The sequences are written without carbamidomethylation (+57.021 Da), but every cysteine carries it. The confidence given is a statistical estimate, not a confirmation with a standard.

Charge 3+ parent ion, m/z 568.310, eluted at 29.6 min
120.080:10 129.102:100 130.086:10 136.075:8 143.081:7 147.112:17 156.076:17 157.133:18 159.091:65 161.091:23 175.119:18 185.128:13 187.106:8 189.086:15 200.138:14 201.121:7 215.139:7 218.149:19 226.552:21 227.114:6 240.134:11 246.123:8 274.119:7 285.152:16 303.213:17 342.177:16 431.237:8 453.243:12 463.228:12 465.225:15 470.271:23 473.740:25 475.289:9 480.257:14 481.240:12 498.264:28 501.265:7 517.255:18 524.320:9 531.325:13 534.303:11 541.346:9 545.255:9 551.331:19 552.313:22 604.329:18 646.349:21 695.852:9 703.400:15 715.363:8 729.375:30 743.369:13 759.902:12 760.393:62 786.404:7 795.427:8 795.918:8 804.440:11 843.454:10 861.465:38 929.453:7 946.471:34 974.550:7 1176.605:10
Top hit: IAKDVSDIGTVEKEAK - high, 99%
PTMs: none
Matched intensity: 35%
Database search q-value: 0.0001
From protein: Translation initiation factor IF-3 (infC, H9UA51)
Protein positions: 123-138
Stretches of unproven order: D4-V5, S6-D7, K13-E14
Ion assignments: y1-H2O (129.102), y8 (861.465), b7 (729.375), y2 (218.149), a2 (157.133), y5 (604.329), y1 (147.112), y6 (703.400), y2-H2O (200.138), b2 (185.128), y14++ (759.902), y7 (804.440), y1-NH3 (130.086), y8-H2O (843.454), y11 (1176.605), y4 (475.289), y13++ (695.852), y15++ (795.427), y8++ (431.237), y2-NH3 (201.121), y9 (974.550)

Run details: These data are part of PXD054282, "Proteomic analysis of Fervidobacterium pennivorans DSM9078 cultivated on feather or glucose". The sample under study is from Fervidobacterium pennivorans DSM 9078. The sample: strain: DSM 9078; genome: CP003260. Proteins were subjected to digestion with trypsin. Acquired on Orbitrap Exploris 480.